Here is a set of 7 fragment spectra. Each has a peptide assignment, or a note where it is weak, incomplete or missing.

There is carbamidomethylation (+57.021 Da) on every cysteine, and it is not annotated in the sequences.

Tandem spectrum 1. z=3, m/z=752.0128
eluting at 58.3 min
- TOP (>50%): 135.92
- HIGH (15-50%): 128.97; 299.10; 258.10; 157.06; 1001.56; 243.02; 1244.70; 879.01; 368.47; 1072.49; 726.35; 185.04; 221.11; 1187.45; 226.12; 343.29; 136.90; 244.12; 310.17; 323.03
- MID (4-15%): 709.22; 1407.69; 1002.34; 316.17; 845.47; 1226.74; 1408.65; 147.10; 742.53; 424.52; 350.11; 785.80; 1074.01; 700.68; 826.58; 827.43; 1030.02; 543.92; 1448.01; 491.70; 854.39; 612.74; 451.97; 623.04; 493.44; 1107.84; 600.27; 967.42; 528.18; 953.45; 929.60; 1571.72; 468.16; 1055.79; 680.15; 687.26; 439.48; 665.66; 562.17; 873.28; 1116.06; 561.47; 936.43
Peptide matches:
1. LANQAADYYGDAFKQCQYK [high, 99%]
Elemental formula: C100H144N26O32S; Precursor neutral mass: 2253.017 Da
Peak assignments:
135.92,imm Y
128.97,y1-H2O
299.10,b3
157.06,a2
1001.56,y7
1244.70,y10
879.01,y14++
1072.49,y8
726.35,y5
185.04,b2
1187.45,y9
310.17,y2
709.22,y5-NH3
1407.69,y11
1408.65,y11 isotope
147.10,y1
785.80,y12++
700.68,b13++
854.39,y6
623.04,y10++

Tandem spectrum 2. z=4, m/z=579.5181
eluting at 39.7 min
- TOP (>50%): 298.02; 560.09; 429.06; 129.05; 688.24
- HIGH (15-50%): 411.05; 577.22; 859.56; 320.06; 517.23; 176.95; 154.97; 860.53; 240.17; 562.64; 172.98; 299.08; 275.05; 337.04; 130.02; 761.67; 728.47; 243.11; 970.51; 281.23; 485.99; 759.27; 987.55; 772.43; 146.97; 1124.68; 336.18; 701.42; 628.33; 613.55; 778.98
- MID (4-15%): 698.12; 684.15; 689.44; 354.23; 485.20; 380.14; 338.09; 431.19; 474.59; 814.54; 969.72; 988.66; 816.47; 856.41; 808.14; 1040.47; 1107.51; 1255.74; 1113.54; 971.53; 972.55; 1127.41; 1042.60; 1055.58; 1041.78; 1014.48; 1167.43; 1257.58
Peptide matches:
1. HCMMQATAEMHQSALANQKK [high, 99%]
Elemental formula: C93H155N31O30S4; Precursor neutral mass: 2314.043 Da
Peak assignments:
298.02,b2
560.09,b4
429.06,b3
129.05,y1-H2O
688.24,b5
411.05,b3-H2O
859.56,y8
517.23,y4
562.64,y10++
275.05,y2
728.47,y13++
970.51,y9-NH3
759.27,b6
987.55,y9
772.43,y7
146.97,y1
1124.68,y10
701.42,y6
628.33,y11++
778.98,y14++
689.44,b5 isotope
380.14,b6++
814.54,y15++
988.66,y9 isotope
1107.51,y10-NH3
1255.74,y11
971.53,y9-NH3 isotope

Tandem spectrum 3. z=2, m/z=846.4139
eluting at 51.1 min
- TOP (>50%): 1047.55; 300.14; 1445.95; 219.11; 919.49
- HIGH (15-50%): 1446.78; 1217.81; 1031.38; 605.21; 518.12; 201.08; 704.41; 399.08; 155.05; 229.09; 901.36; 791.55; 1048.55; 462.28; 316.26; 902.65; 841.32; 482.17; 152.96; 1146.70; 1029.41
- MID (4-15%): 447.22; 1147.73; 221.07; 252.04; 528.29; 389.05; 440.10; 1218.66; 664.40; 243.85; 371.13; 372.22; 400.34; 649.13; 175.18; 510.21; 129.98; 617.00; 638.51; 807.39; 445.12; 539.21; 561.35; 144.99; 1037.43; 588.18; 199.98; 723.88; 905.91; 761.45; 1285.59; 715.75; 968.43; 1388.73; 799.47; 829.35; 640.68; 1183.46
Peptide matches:
1. M(ox)VPMAVQQSVSAANSR [low, 60%]
2. MVPM(ox)AVQQSVSAANSR [very low, 35%]
Precursor neutral mass: 1690.813 Da
Peak assignments under the best match:
1047.55,y10
1445.95,y14
219.11,a2
919.49,y9
1446.78,y14 isotope
1217.81,y12
605.21,y6
518.12,y5 or a5
704.41,y7
229.09,b2-H2O
901.36,b8
791.55,y8
1048.55,y10 isotope
316.26,a3
1146.70,y11
447.22,y4
1147.73,y11 isotope
528.29,b5-H2O
1218.66,y12 isotope
175.18,y1

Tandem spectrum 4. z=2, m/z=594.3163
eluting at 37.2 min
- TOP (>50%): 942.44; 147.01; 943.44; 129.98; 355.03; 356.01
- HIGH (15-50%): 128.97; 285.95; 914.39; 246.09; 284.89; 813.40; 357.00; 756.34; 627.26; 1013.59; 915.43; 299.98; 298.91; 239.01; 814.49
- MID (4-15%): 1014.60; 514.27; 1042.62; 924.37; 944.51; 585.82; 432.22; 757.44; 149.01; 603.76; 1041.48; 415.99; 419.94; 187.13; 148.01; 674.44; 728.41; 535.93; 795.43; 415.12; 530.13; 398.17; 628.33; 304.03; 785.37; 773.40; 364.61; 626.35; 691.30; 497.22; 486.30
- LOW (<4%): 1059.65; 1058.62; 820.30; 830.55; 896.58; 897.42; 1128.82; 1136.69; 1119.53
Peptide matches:
1. EREVLEGEVK [high, 98%]
Elemental formula: C50H86N14O19; Precursor neutral mass: 1186.618 Da
Peak assignments:
942.44,b8
147.01,y1
943.44,b8 isotope
129.98,y1-NH3
128.97,y1-H2O
285.95,b2
246.09,y2
813.40,b7
756.34,b6
627.26,b5
814.49,b7 isotope
514.27,b4
924.37,b8-H2O
432.22,y4
757.44,b6 isotope
1041.48,b9
674.44,y6
728.41,a6
795.43,b7-H2O
398.17,b3-NH3
628.33,b5 isotope
785.37,a7
773.40,y7
497.22,b4-NH3
486.30,a4
1058.62,y9

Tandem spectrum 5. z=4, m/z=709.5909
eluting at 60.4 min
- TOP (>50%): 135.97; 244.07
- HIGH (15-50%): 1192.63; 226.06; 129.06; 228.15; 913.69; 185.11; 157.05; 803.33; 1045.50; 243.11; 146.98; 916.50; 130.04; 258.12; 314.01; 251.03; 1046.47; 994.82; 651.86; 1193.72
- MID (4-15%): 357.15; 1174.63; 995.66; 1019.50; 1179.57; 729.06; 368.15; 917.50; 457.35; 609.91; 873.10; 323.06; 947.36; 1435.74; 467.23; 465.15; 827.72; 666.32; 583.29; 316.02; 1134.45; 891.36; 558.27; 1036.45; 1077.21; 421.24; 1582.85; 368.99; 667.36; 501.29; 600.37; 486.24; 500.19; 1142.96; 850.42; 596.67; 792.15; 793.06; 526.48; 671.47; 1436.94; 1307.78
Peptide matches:
1. LANQAADYYGDAFKQCQYKENLPK [high, 99%]
Elemental formula: C126H187N33O40S; Precursor neutral mass: 2834.334 Da
Peak assignments:
135.97,imm Y
244.07,y2
226.06,y2-H2O
129.06,y1-H2O
913.69,y15++
185.11,b2
157.05,a2
1045.50,b18-H2O++
146.98,y1
994.82,y16++
357.15,y3
1019.50,y8
1179.57,y9
1435.74,y11
827.72,y13++
666.32,b7-H2O
583.29,y5-NH3
1134.45,y18++
891.36,y7
1582.85,y12
600.37,y5
792.15,y12++
1436.94,y11 isotope
1307.78,y10

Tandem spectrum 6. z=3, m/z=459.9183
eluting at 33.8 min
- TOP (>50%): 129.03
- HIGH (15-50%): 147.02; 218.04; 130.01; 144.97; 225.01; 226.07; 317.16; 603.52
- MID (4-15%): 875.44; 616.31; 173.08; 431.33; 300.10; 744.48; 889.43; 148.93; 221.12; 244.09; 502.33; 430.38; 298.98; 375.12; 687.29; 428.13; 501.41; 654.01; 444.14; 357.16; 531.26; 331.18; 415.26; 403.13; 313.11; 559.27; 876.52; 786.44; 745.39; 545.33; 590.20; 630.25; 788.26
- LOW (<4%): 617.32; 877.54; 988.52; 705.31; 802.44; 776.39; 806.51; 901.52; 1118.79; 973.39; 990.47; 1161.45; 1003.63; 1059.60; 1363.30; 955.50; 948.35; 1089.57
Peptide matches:
1. ATSDKMKDAIVAK [high, 99%]
Elemental formula: C58H104N16O20S; Precursor neutral mass: 1376.733 Da
Peak assignments:
129.03,y1-H2O
147.02,y1
218.04,y2
144.97,a2
317.16,y3
603.52,y11++
875.44,y8
616.31,y6 or b12++
173.08,b2
744.48,y7
502.33,y9++
375.12,b4
501.41,y5
654.01,y12++
357.16,b4-H2O
531.26,b10++
876.52,y8 isotope
745.39,y7 isotope
1003.63,y9
948.35,b9

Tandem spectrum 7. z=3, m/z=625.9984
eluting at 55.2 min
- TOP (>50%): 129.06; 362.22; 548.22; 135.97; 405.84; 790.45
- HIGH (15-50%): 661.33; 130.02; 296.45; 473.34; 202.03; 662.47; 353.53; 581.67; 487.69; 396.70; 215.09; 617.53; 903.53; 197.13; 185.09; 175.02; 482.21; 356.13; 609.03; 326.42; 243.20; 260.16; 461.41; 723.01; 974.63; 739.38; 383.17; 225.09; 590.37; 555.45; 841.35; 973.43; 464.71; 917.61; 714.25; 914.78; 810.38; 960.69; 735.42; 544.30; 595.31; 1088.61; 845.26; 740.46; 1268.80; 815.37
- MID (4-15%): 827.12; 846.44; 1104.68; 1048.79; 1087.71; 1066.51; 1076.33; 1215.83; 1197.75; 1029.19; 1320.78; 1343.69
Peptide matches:
1. KLASAHDSYIEISSNIK [high, 99%]
Elemental formula: C82H134N22O28; Precursor neutral mass: 1874.973 Da
Peak assignments:
129.06,y1-H2O
362.22,b7++
548.22,y5
135.97,imm Y
405.84,b8++
790.45,y7
661.33,y6
487.69,b9++
396.70,b8-H2O++
903.53,y8
356.13,y3-H2O
243.20,y2-NH3
260.16,y2
461.41,y4
383.17,b4-NH3
225.09,b2-NH3
590.37,b6-H2O
973.43,b9
810.38,b8
1268.80,y11
1066.51,y9

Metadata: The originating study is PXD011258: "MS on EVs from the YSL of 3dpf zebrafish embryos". The sample was sourced from Danio rerio. The study characterises extracellular vesicles (exosomes) in zebrafish using CD63-pHluorin as a marker. EVs from cultured zebrafish fibroblasts were profiled first. Then EVs from dissociated 3 dpf embryos expressing CD63-pHluorin in the yolk syncytial layer were enriched by GFP-trap and compared with a background pull-down from non-expressing control embryos. The sample was digested using trypsin. The instrument was LTQ Orbitrap, and the fragmentation method was HCD. Low-resolution MS/MS; allow 0.5 m/z on fragment masses.